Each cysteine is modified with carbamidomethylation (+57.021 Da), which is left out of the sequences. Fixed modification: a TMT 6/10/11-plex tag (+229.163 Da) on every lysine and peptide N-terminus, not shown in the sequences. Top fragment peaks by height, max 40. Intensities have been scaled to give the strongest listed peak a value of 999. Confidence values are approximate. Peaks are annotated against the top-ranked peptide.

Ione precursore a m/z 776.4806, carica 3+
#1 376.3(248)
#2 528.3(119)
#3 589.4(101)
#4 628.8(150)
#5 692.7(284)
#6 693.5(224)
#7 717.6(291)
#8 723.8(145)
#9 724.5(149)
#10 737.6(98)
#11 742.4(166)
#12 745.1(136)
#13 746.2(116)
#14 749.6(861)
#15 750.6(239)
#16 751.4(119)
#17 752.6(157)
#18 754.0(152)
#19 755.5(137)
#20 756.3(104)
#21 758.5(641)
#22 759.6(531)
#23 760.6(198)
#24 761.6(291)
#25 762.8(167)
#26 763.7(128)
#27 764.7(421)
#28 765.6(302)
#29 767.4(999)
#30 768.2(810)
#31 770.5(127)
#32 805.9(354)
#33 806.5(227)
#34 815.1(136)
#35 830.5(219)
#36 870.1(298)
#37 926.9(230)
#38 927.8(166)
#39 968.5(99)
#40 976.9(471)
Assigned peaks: 749.6 (b9++), 976.9 (b13++), 805.9 (b10++), 870.1 (b11++), 717.6 (y4+), 376.3 (y1+), 830.5 (y5+), 770.5 (prec-H2O+++), 589.4 (y3+)
Match: KELEGLQQLLQNVK
Assignment confidence: 99%
Not ruled out: none found
Precursor error: +0.3 ppm
Backbone bonds with an ion: 4 of 13
From protein: Golgin subfamily A member 3 (GOLGA3, Q08378)
Position in protein: 1316-1329
Residues whose order the peaks leave open: K1-L9, N12-V13

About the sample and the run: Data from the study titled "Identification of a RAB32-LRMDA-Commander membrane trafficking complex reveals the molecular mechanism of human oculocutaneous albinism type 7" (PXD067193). The sample was sourced from Homo sapiens. GFP-trap pulldowns from stably transduced cells; on-bead reduction, alkylation, trypsin digestion; TMT 10plex/TMTpro16 labelling, pooling, high-pH RP fractionation; nano-LC Orbitrap Fusion SPS-MS3 data-dependent acquisition; Proteome Discoverer quantification. Experimental condition: material: GFP-trap pulldown from cultured cells; treatment: GFP-trap pull-down; method: TMT 10plex, high-pH fractionated, SPS-MS3, Proteome Discoverer result file. Digestion enzyme: trypsin. Method used for fragmentation: CID. MS2 resolution: low (0.5 m/z tolerance).